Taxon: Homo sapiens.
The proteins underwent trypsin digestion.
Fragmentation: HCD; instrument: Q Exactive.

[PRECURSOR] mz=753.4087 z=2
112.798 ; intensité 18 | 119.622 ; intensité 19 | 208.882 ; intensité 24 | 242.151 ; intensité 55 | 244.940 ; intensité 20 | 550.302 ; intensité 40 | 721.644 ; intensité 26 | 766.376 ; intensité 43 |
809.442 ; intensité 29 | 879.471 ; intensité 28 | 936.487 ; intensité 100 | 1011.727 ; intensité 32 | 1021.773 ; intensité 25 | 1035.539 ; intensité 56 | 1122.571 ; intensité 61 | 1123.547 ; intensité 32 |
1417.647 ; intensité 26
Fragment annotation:
550.302 y6
766.376 y8 +SE
879.471 y9 +L
936.487 y10 +G
1035.539 y11 +V
1122.571 y12 +S
242.151 b3 +AAV
809.442 b10-H2O
Top hit: AAVAASVGLSEGPAGSR(+6)
Match confidence: probable
Modified residues: a heavy SILAC label on R17
Molecular formula: C56[13C]6H106N20O23
Theoretical neutral mass: 1504.7941 Da
Error: +5.8 ppm
Share of listed intensity explained: 65%
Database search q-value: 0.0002
Residues the ladder does not order: A1-V3, S10-E11, G12-R17